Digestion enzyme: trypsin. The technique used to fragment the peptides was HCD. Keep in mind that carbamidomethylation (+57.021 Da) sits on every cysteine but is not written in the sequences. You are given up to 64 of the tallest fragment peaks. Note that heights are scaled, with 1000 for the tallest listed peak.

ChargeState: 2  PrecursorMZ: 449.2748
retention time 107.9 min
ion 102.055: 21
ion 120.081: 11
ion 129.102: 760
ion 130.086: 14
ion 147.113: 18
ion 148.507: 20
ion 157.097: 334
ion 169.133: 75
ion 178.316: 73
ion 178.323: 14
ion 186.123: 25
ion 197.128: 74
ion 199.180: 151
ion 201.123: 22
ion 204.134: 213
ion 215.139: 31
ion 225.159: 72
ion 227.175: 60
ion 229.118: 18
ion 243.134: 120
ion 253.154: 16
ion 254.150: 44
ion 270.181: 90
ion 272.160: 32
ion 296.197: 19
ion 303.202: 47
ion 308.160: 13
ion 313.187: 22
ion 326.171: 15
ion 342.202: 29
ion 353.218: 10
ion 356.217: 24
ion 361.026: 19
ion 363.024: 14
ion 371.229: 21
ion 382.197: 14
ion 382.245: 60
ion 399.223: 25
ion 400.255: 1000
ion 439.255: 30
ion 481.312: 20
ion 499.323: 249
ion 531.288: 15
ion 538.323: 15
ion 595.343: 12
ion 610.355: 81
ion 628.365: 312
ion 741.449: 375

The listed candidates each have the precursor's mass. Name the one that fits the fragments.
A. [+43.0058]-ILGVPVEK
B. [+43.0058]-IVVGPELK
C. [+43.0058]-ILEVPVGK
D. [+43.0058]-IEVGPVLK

Candidate C. Compare the matched b and y ions: 6 for A, 5 for B, 12 for C and 4 for D.

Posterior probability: 0.85
Peak annotations: 400.255 (y4) | 129.102 (a1) | 741.449 (y7) | 157.097 (b1) | 628.365 (y6) | 499.323 (y5) | 204.134 (y2) | 243.134 (int. LE) | 270.181 (b2) | 610.355 (y6-H2O) | 169.133 (int. VP-CO) | 197.128 (int. VP) | 382.245 (y4-H2O) | 303.202 (y3) | 254.150 (int. PVG) | 215.139 (int. LE-CO) | 439.255 (int. LEVP) | 342.202 (int. LEV) | 399.223 (b3) | 186.123 (y2-H2O) | 201.123 (int. EV-CO) | 371.229 (y7++) | 102.055 (imm. E) | 296.197 (int. VPV) | 229.118 (int. EV) | 147.113 (y1) | 326.171 (int. EVP) | 130.086 (y1-NH3) | 308.160 (int. EVP-H2O) | 595.343 (b5) | 353.218 (int. VPVG)